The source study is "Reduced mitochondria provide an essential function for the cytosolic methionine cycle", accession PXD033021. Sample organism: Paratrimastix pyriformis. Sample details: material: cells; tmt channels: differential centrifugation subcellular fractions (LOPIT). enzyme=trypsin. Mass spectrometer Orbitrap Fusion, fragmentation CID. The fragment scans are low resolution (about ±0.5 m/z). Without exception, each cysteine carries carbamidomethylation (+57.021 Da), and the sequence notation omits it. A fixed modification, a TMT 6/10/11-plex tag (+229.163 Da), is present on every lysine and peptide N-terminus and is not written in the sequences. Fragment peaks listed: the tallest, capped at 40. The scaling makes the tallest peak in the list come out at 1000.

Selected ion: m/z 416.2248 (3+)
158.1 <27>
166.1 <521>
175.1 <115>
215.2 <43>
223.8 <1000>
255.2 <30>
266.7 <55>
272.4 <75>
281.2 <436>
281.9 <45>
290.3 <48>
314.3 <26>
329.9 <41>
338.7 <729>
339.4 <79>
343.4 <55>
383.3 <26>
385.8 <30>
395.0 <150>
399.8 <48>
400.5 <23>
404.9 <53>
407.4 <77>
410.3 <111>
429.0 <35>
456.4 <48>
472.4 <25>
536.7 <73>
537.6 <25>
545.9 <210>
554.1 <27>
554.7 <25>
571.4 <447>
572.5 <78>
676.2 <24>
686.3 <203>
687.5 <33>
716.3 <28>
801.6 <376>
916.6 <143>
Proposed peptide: LIDDDDRR
Confidence: 99%
Monoisotopic mass: 1245.6516 Da
Error: +0.8 ppm
Matched intensity: 79%
Taxon: Paratrimastix pyriformis
Measured neutral mass: 1245.653 Da
Residues whose order the peaks leave open: none
Assigned peaks:
y1-NH3: 158.1
y2(2+): 166.1
y1: 175.1
y3(2+): 223.8
y4(2+): 281.2
y2-NH3: 314.3
y5(2+): 338.7
b1: 343.4
precursor-H2O(3+): 410.3
b2: 456.4
b7(2+): 536.7
b3: 571.4
b3 iso1: 572.5
y5: 676.2
b4: 686.3
b4 iso1: 687.5
b5: 801.6
b6: 916.6